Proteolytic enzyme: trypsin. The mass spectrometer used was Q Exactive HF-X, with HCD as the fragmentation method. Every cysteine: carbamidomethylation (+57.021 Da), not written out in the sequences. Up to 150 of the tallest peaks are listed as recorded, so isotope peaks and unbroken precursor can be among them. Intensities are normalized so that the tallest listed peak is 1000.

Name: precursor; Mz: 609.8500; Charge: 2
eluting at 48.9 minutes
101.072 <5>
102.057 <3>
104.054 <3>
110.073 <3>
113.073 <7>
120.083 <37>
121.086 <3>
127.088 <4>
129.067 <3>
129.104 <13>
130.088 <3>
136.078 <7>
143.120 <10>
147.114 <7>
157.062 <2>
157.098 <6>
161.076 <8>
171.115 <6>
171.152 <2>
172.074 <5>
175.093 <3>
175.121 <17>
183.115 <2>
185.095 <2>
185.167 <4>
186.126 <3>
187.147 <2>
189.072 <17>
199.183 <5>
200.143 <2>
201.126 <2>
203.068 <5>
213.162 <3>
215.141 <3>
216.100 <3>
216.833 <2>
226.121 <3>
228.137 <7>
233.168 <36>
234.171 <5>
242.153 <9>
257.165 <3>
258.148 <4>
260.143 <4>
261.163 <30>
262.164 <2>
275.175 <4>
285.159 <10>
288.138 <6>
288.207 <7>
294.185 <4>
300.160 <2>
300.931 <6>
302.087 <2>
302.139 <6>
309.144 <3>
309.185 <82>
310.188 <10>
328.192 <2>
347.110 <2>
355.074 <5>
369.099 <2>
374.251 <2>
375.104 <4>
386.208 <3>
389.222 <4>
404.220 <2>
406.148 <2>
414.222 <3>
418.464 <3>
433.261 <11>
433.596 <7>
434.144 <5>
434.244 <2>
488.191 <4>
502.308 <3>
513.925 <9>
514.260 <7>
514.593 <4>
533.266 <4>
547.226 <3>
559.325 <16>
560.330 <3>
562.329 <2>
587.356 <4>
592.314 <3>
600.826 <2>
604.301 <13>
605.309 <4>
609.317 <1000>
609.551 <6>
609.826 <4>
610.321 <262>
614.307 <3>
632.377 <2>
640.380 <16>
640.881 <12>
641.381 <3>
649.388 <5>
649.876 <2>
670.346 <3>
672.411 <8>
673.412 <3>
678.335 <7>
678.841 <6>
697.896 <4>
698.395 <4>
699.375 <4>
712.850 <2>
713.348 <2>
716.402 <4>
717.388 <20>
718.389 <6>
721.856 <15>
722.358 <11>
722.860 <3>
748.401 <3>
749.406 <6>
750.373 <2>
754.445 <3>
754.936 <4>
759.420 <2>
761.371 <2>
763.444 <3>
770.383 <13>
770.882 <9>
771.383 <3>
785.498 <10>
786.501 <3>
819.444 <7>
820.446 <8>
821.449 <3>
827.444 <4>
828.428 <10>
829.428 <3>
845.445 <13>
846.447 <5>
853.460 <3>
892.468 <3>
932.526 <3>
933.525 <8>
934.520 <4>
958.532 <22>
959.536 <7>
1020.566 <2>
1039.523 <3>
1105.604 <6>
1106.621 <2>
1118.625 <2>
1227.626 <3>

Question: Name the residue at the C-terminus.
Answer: That is lysine (K).

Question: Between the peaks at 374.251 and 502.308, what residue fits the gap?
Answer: The gap comes to 128.057. The residue that fits is glutamine (Q), residue mass 128.059.

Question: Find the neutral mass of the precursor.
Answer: Result 1217.685 Da; calc: (m/z − 1.00728) × 2.

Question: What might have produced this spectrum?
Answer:
1. IFIQLAEEQK (0.99)

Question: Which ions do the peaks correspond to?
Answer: 101.072 imm. Q | 102.057 imm. E | 120.083 imm. F | 121.086 imm. F M+1 | 129.104 y1-H2O | 130.088 y1-NH3 | 147.114 y1 | 233.168 a2 | 234.171 a2 M+1 | 257.165 y2-H2O | 258.148 y2-NH3 | 261.163 b2 | 262.164 b2 M+1 | 275.175 y2 | 374.251 b3 | 386.208 y3-H2O | 389.222 internal FIQ | 404.220 y3 | 414.222 y7-H2O++ | 502.308 b4 | 533.266 y4 | 604.301 y5 | 605.309 y5 M+1 | 699.375 y6-H2O | 717.388 y6 | 718.389 y6 M+1 | 827.444 y7-H2O | 828.428 y7-NH3 | 829.428 y7-NH3 M+1 | 845.445 y7 | 846.447 y7 M+1 | 958.532 y8 | 959.536 y8 M+1 | 1105.604 y9
Apparently also in the isolation window: NGLLASLNSTAR/2 at m/z 608.85, with 172.074 b2 | 175.121 y1 | 285.159 b3 | 434.244 y4 | 748.401 y7 | 819.444 y8 | 932.526 y9